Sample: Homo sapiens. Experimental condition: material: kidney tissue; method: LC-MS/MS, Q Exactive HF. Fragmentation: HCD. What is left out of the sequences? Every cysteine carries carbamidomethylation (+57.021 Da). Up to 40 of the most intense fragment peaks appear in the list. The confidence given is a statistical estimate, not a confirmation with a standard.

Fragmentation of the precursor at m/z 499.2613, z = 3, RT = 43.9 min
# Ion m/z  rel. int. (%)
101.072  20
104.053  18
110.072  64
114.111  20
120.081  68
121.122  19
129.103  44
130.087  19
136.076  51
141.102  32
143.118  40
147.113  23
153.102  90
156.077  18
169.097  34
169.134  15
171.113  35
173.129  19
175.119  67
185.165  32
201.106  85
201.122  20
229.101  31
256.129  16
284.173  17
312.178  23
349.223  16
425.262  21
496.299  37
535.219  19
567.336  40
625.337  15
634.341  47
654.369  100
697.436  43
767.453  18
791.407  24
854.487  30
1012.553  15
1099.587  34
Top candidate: PMPASGTSLSAAIHR (0.99)
Mods: none; Chemical formula: C63H106N20O20S; Calculated monoisotopic mass: 1494.7613 Da; Mass error: +0.5 ppm; Backbone bonds with an ion: 11 of 14; Protein: Growth factor receptor-bound protein 7 (GRB7, Q14451); Residues: 413-427; Taxon: Homo sapiens; Stretches of unproven order: P1-M2, P3-A4, G6-T7
Peak labels: y1 175.119, y2 312.178, y3 425.262, y4 496.299, y5 567.336, y5++ 284.173, y6 654.369, y7 767.453, y8 854.487, y10 1012.553, y11 1099.587, y13++ 634.341, b2 229.101, y13-H2O++ 625.337, a2 201.106, int PA-CO 141.102, int PA 169.097, int SL-CO 173.129, int SL 201.122, int PAS 256.129, imm M 104.053, imm H 110.072